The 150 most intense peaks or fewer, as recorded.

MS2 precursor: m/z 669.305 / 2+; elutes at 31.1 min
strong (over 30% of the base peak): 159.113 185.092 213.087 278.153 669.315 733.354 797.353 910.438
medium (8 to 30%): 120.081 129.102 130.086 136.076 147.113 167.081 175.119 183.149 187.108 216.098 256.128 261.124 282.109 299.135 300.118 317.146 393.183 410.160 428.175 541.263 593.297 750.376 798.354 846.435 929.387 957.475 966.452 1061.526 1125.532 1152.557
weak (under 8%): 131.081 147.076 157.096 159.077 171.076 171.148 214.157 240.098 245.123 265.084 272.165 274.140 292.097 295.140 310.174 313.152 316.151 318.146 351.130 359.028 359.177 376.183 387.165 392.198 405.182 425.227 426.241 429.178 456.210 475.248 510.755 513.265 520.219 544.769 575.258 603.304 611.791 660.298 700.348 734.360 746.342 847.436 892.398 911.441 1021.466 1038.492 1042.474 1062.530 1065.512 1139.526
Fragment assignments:
y1-H2O: 129.102
y1-NH3: 130.086
y1: 147.113
a2: 185.092
b2: 213.087
internal SQ: 216.098
y2-NH3: 261.124
y2: 278.153
b3-H2O: 282.109
internal GM[Oxidation]S: 292.097
internal PSQ-H2O: 295.140
b3: 300.118
internal PSQ: 313.152
internal SID: 316.151
internal LGM[Oxidation]: 318.146
y3: 393.183
internal LGM[Oxidation]S: 405.182
b4: 428.175
b4 isotope: 429.178
a5: 513.265
b5: 541.263
y5: 593.297
y11++: 611.791
precursor-H2O++: 660.298
y7-CH4SO: 733.354
y7-CH4SO isotope: 734.360
y7: 797.353
y7 isotope: 798.354
y8-CH4SO: 846.435
y8-CH4SO isotope: 847.436
y8: 910.438
y8 isotope: 911.441
y9-NH3: 1021.466
y9: 1038.492
y10-CH4SO: 1061.526
y10-CH4SO isotope: 1062.530
y10: 1125.532
Rank 1: DPSQLGM[Oxidation]SIDMK (0.99)
Chemical formula: C54H92N14O21S2
Backbone bonds with an ion: 9 of 11
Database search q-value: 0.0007
Protein match: Bifunctional inhibitor/plant lipid transfer protein/seed storage helical domain-containing protein (OLEA9_A080790, A0A8S0UXH5)
Position in protein: 105-116
Observed mass: 1336.595 Da
Order not shown by the fragments: G6-M7, S8-I9

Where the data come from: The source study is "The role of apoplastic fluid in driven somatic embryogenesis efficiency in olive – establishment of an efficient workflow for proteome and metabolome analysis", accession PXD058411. In terms of species, the sample is from Olea europaea subsp. europaea. Sample details: strain: cultivar Galega vulgar, embryogenic line; material: conditioned culture medium (secretome). Peptides were generated by digestion with trypsin. Analysis was carried out on Orbitrap Exploris 240.